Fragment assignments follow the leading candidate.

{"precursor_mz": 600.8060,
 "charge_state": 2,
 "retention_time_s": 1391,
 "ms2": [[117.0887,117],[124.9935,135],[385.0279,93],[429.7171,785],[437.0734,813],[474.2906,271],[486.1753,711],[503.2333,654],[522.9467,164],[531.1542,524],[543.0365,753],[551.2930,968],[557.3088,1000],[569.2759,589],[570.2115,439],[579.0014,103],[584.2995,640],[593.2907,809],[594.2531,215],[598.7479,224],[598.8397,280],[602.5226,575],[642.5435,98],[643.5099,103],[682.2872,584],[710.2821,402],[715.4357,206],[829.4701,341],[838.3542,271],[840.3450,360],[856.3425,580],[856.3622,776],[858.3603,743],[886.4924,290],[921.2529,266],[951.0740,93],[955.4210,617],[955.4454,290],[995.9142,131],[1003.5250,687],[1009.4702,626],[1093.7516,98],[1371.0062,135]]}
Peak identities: 474.2906: y4, 715.4357: y6, 829.4701: y7, 486.1753: b3, 856.3622: b6, 955.4210: b7, 710.2821: b5-NH3, 838.3542: b6-H2O
Possible sequences:
- KY[+79.9663]NLQEVVK, 0.99
Formula: C51H86N13O18P
Calculated mass: 1199.5951 Da
Share of listed intensity explained: 19%
Cleavages seen: 5 of 8
Protein match: THUMP domain-containing protein 1 (THUMPD1, Q9NXG2)
Protein positions: 261-269
Species: Homo sapiens
Residues whose order the peaks leave open: K1-Y2, L4-Q5, V8-K9

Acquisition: The sample was obtained from Homo sapiens. Conditions of this sample: strain: HEK293T; material: cell lysate; extract: TiO2 phosphopeptide enrichment. The proteins had been digested by trypsin.